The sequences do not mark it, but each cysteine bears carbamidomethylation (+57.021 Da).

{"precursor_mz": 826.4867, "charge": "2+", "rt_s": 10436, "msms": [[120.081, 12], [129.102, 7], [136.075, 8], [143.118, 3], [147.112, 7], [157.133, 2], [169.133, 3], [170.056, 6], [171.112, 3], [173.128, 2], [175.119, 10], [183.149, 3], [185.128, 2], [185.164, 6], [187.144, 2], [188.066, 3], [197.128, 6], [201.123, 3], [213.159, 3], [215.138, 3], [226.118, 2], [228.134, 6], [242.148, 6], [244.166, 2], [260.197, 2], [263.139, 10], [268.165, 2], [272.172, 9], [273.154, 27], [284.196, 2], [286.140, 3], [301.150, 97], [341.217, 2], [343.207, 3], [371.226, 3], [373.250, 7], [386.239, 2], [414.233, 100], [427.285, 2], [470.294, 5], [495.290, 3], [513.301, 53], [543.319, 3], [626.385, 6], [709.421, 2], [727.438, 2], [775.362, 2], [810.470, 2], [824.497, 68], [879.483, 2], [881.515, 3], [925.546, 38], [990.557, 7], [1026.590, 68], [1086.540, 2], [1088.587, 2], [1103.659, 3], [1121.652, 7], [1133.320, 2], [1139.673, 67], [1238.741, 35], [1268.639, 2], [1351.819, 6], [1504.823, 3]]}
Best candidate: [Carbamyl]-SGLLVLTTPLASLAPR
Confidence: 0.99
Monoisotopic mass: 1650.9669 Da
Precursor error: -4.8 ppm
Share of listed intensity explained: 79%
Protein match: Bifunctional coenzyme A synthase (COASY, Q13057)
Taxon: Homo sapiens
Neutral mass: 1650.959 Da
Order taken from the database: S1-G2, P9-A11, S12-L13
Fragment assignments:
175.119	y1
272.172	y2
343.207	y3
543.319	y5
824.497	y8
1026.590	y10
1139.673	y11
1238.741	y12
1351.819	y13
188.066	b2
301.150	b3
414.233	b4
513.301	b5
626.385	b6
727.438	b7
170.056	b2-H2O
495.290	b5-H2O
709.421	b7-H2O
810.470	b8-H2O
273.154	a3
386.239	a4
143.118	internal GL-CO
157.133	internal LA-CO
171.112	internal GL
173.128	internal SL-CO
185.128	internal LA
185.164	internal LV-CO
187.144	internal LT-CO
197.128	internal LT-H2O
201.123	internal SL
213.159	internal LV
215.138	internal LT
284.196	internal GLL

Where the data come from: Species: Homo sapiens. Sample details: run type: fraction series; strain: HEK293; material: cells; dose: 1 mg peptide; fraction: 04. Peptides were generated by digestion with trypsin. Fragmentation was done with HCD.